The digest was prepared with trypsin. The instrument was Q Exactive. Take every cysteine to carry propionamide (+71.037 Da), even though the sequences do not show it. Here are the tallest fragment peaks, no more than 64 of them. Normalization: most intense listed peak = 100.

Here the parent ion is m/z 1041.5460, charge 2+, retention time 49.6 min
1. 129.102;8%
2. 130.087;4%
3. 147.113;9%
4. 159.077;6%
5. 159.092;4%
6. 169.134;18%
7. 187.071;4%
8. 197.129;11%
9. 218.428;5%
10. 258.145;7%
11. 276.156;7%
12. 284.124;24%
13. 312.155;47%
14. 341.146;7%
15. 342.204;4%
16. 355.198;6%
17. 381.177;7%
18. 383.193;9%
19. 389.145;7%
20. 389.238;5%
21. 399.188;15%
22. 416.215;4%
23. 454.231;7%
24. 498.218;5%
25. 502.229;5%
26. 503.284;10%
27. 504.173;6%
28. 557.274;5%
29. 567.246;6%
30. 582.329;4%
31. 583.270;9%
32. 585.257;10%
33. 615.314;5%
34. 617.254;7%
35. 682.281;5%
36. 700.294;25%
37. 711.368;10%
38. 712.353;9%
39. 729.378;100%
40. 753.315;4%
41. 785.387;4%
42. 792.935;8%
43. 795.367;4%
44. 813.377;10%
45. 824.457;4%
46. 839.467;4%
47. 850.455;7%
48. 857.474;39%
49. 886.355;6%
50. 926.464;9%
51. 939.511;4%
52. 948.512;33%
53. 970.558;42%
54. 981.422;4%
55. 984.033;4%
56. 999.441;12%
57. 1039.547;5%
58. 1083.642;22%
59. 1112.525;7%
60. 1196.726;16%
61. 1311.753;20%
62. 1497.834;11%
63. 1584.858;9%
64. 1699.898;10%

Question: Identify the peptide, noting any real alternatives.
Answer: DAPVDSWDLILKPENLEK (high)

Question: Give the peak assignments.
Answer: 147.113 is y1+, 276.156 is y2+, 389.238 is y3+, 503.284 is y4+, 729.378 is y6+, 857.474 is y7+, 970.558 is y8+, 1083.642 is y9+, 1196.726 is y10+, 1311.753 is y11+, 1497.834 is y12+, 1584.858 is y13+, 792.935 is y13++, 1699.898 is y14+, 850.455 is y14++, 948.512 is y16++, 984.033 is y17++, 187.071 is b2+, 284.124 is b3+, 383.193 is b4+, 498.218 is b5+, 585.257 is b6+, 886.355 is b8+, 999.441 is b9+, 1112.525 is b10+, 129.102 is y1-H2O+, 130.087 is y1-NH3+, 258.145 is y2-H2O+, 711.368 is y6-H2O+, 712.353 is y6-NH3+, 839.467 is y7-H2O+, 939.511 is y16-H2O++, 567.246 is b6-H2O+, 753.315 is b7-H2O+, 159.077 is a2+, 355.198 is a4+, 169.134 is internal PV-CO, 197.129 is internal PV, 312.155 is internal PVD, 341.146 is internal PEN, 342.204 is internal DLI, 389.145 is internal DSW, 399.188 is internal PVDS, 454.231 is internal PENL, 502.229 is internal SWDL, 504.173 is internal DSWD, 583.270 is internal PENLE, 700.294 is internal PVDSWD, 159.092 is imm W

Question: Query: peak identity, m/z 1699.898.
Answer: Identity of m/z 1699.898: y14+ - the last 14 residues (DSWDLILKPENLEK), charge 1+.